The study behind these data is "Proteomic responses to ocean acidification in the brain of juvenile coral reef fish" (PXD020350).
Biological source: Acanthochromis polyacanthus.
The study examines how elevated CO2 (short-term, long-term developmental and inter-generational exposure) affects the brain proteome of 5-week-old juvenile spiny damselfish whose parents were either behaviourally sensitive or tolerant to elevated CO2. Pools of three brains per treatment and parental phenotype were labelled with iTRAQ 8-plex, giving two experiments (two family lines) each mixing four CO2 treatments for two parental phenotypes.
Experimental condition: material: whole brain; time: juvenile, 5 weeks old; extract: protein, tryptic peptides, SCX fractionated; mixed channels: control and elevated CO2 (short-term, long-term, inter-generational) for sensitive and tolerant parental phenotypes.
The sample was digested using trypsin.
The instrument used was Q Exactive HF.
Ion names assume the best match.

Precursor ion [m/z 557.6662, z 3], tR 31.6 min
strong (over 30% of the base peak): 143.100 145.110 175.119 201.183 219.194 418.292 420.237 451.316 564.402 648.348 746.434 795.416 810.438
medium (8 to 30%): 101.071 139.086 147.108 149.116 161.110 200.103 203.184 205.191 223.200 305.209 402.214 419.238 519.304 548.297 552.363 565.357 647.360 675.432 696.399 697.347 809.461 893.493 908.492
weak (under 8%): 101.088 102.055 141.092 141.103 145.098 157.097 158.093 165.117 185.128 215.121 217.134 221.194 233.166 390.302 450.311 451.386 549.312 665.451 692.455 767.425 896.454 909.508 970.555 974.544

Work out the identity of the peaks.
{"451.316": "y1 +K[iTRAQ8plex]", "564.402": "y2 +L", "692.455": "y3 +Q", "420.237": "b1 +[iTRAQ8plex]-D", "519.304": "b2 +V", "648.348": "b3 +E", "795.416": "b4 +F", "908.492": "b5 +L", "675.432": "y3-NH3", "767.425": "a4", "101.071": "imm(Q)", "102.055": "imm(E)", "305.209": "intact tag"}

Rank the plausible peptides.
[iTRAQ8plex]-DVEFLAQLK[iTRAQ8plex], probability 0.99

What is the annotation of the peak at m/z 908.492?
Peak m/z 908.492 -> b5: the first 5 residues (DVEFL), charge 1+.

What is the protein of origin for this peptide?
Phosphatidylinositol 5-phosphate 4-kinase type-2 alpha (A0A3Q1FNF1), residues 300 to 308 (other genes whose proteins hold it: 2).

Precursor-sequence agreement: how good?
Calc. m/z 557.6694, error -5.8 ppm.

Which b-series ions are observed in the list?
b1, b2, b3, b4 and b5.